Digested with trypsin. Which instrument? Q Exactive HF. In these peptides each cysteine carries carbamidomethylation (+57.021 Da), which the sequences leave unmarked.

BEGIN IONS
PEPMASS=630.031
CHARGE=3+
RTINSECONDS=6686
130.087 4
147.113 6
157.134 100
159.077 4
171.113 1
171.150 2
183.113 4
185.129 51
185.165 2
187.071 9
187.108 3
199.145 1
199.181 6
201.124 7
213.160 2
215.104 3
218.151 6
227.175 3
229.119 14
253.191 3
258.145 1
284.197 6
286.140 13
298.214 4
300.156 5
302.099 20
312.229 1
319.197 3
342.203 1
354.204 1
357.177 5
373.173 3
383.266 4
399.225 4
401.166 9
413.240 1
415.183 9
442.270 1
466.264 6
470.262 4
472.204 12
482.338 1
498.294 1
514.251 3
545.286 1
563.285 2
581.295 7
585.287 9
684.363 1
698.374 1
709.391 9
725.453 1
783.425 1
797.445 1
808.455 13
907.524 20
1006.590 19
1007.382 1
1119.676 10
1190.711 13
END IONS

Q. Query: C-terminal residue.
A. K, lysine.

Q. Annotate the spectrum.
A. 130.087 [y1-NH3], 147.113 [y1], 157.134 [a2], 159.077 [internal DA-CO], 171.113 [internal VA], 171.150 [internal VV-CO], 185.129 [b2], 185.165 [internal LV-CO], 187.071 [internal DA], 187.108 [internal DV-CO], 199.145 [internal VV], 199.181 [internal LL-CO], 201.124 [y2-NH3], 213.160 [internal LV], 215.104 [internal DV], 218.151 [y2], 227.175 [internal LL], 229.119 [internal LD], 284.197 [internal VAL], 286.140 [internal ADV], 298.214 [b3], 300.156 [internal LDA], 302.099 [internal DAD], 312.229 [internal LVV], 319.197 [y3], 342.203 [internal LLD], 357.177 [internal ADVA], 383.266 [internal VALV], 399.225 [internal DVAL], 401.166 [internal DADV], 413.240 [b4], 415.183 [internal LDAD], 466.264 [y4], 563.285 [y5-H2O], 581.295 [y5], 698.374 [b7], 709.391 [y6], 808.455 [y7], 907.524 [y8], 1006.590 [y9], 1119.676 [y10], 1190.711 [y11]

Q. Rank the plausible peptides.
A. ALLDADVALVVVKDFTAK
Estimated confidence: secure, 99%